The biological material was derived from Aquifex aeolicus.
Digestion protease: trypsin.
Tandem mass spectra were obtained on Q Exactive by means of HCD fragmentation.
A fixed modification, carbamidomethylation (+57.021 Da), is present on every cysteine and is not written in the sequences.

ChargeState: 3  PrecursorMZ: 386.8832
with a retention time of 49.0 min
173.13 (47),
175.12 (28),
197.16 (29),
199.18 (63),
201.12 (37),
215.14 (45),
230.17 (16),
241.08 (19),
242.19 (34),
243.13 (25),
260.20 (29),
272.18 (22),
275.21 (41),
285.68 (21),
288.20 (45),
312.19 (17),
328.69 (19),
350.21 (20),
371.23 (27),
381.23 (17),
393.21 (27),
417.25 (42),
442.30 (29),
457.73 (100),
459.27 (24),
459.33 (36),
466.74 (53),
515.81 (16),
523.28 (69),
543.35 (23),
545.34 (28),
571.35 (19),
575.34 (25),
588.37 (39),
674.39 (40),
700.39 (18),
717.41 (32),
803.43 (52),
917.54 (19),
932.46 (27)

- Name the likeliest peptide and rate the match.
  1) LLEEEKELR (99%)

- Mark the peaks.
  y7-H2O++	457.73
y8++	523.28
a2	199.18
y7++	466.74
y6	803.43
internal-LE-CO	215.14
y2	288.20
y3	417.25
y5	674.39
y4	545.34
y1	175.12
y7	932.46
y6-H2O++	393.21
internal-KEL	371.23
internal-LE	243.13
y5-H2O++	328.69